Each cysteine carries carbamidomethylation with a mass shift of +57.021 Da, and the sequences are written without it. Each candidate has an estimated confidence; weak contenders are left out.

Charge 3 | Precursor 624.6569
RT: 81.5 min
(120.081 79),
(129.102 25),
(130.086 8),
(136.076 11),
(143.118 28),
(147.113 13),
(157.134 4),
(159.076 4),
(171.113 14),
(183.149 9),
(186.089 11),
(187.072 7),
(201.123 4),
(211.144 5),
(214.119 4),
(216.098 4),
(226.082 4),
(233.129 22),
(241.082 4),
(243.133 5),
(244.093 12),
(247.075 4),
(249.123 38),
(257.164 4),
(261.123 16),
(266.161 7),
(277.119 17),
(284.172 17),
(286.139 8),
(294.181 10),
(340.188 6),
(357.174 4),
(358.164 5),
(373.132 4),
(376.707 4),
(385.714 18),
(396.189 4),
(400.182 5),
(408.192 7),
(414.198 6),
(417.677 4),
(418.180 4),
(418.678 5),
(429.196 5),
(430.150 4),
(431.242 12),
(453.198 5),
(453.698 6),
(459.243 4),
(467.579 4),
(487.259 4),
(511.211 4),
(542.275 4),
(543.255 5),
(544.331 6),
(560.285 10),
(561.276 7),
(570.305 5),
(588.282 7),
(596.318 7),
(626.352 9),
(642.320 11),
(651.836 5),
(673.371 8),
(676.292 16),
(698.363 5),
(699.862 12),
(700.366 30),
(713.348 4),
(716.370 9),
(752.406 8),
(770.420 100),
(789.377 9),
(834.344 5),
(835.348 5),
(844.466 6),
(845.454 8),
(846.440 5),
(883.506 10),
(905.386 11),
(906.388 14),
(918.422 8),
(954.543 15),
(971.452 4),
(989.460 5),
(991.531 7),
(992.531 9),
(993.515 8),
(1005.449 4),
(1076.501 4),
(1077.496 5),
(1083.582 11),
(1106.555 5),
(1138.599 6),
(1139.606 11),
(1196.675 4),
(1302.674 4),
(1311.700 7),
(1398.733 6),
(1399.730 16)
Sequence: FEGGAVDLEAIPLEFHK
Confidence in the match: 99%
Calculated monoisotopic mass: 1870.9465 Da; Precursor error: +1.3 ppm; Bonds covered: 12 of 16; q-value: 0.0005
Annotated peaks:
| m/z | ion |
|---|---|
| 770.420 | y6 |
| 120.081 | imm(F) |
| 249.123 | a2 |
| 143.118 | int. AV-CO |
| 129.102 | y1-H2O |
| 385.714 | y6 2+ |
| 277.119 | b2 |
| 284.172 | y2 |
| 676.292 | b7 |
| 954.543 | y8 |
| 171.113 | int. AV |
| 147.113 | y1 |
| 431.242 | y3 |
| 244.093 | int. EGG |
| 186.089 | int. GGA |
| 1083.582 | y9 |
| 883.506 | y7 |
| 560.285 | y4 |
| 183.149 | int. IP-CO |
| 789.377 | b8 |
| 286.139 | int. AVD |
| 752.406 | y6-H2O |
| 918.422 | b9 |
| 130.086 | y1-NH3 |
| 673.371 | y5 |
| 1311.700 | y11 |
| 187.072 | int. EG |
| 266.161 | y2-H2O |
| 340.188 | int. PLE |
| 989.460 | b10 |
| 429.196 | int. DLEA |
| 243.133 | int. LE |
| 543.255 | b6-H2O |
| 358.164 | int. DLE |
| 211.144 | int. IP |
| 376.707 | y6-H2O 2+ |
| 487.259 | int. PLEF |
| 226.082 | int. EGG-H2O |
| 159.076 | int. EG-CO |
| 971.452 | b10-H2O |
| 1196.675 | y10 |
| 542.275 | y4-H2O |

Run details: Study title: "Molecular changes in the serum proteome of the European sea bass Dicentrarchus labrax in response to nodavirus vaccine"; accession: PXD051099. Material from Dicentrarchus labrax was analysed. Experimental condition: material: blood serum. For digestion, trypsin was used. Source instrument: Orbitrap Exploris 480.